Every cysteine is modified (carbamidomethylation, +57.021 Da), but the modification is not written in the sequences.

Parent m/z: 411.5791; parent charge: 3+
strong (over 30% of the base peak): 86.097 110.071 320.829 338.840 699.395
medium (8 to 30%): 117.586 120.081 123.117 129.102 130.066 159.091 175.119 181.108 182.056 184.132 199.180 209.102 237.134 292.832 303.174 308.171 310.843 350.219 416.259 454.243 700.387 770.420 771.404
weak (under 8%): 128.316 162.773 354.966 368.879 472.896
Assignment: LLVHAPWLQR [0.99]
Elemental formula: C59H93N17O12; Mass error: -2.8 ppm; Intensity explained: 62%; Bonds covered: 6 of 9; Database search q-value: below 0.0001
Peak assignments:
* 86.097 = imm L/I
* 110.071 = imm H
* 159.091 = imm W
* 175.119 = y1
* 181.108 = internal-HA-CO
* 199.180 = a2
* 209.102 = internal-HA
* 237.134 = internal-VH
* 303.174 = y2
* 308.171 = internal-VHA
* 350.219 = internal-LVH
* 416.259 = y3
* 454.243 = y7²⁺
* 699.395 = y5
* 770.420 = y6

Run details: Organism(s): Nitrospira moscoviensis. Conditions of this sample: run type: fraction series; strain: M-1; genome: NZ_CP011801.1; material: cells; medium: NOB mineral salts medium with nitrite; setting: membrane bioreactor, steady state; extract: soluble protein fraction, high pH reversed-phase fractionated; fraction: high pH fraction 8. Enzyme: trypsin. The mass spectrometer used for acquisition was Q Exactive.